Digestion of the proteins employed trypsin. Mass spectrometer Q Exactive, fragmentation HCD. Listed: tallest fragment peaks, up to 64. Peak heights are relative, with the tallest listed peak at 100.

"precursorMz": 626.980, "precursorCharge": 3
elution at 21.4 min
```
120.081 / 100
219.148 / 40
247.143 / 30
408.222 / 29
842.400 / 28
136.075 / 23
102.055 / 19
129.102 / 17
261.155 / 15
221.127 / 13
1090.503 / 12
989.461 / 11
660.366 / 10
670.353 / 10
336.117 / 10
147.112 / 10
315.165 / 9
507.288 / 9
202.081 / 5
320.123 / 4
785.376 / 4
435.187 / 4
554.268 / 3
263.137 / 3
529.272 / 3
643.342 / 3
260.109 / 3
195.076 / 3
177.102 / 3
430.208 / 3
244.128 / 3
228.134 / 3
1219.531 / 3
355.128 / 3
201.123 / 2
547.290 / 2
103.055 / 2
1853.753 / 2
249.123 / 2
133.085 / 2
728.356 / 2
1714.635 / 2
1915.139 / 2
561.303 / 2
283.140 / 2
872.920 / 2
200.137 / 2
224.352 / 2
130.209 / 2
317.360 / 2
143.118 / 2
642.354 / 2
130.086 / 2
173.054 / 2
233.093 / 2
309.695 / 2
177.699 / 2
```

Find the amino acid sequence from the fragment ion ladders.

The precursor ion (m/z 626.980, charge 3+) has a neutral mass of 1877.918 Da.

y series, read from the C-terminus, starting from water plus a proton (19.018):
y1 147.112: +128.094 = K
y2 261.155: +114.043 = N
y3 408.222: +147.067 = F
y4 507.288: +99.066 = V
y5 670.353: +163.065 = Y
y6 785.376: +115.023 = D
y7 842.400: +57.024 = G
y8 989.461: +147.061 = F
y9 1090.503: +101.042 = T
Difference between MH+ and the last y ion: 788.42 = a stretch that the mass alone does not identify

Reading the b ions from the N-terminus, with a proton (1.007) as the start:
b2 247.143: +246.136 = possibly F + V (order not shown)
b? 547.290: +300.147 = a stretch that the mass alone does not identify
b? 660.366: +113.076 = L/I

The complement of y 1090.503 lies 129.06 from b 660.366: E

Partial sequence: [246.136][300.147]LETFGDYVFNK. I and L are not distinguished.

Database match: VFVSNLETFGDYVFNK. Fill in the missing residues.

246.136: VF, 246.137 by calculation
300.147: VSN, 300.143 by calculation
Calculated mass 1877.920 Da; observed 1877.918 Da.

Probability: 0.99
What each peak is: 102.055 immonium E, 120.081 immonium F, 129.102 y1-H2O, 130.086 y1-NH3, 136.075 immonium Y, 147.112 y1, 173.054 internal GD, 200.137 internal NL-CO, 202.081 internal SN, 219.148 a2, 221.127 internal TF-CO, 228.134 internal NL, 244.128 y2-NH3, 247.143 b2, 249.123 internal TF, 261.155 y2, 263.137 internal YV, 315.165 internal SNL, 320.123 internal FGD, 336.117 internal GDY, 408.222 y3, 435.187 internal ETFG, 507.288 y4, 529.272 b5-H2O, 547.290 b5, 642.354 b6-H2O, 643.342 b6-NH3, 660.366 b6, 670.353 y5, 785.376 y6, 842.400 y7, 989.461 y8, 1090.503 y9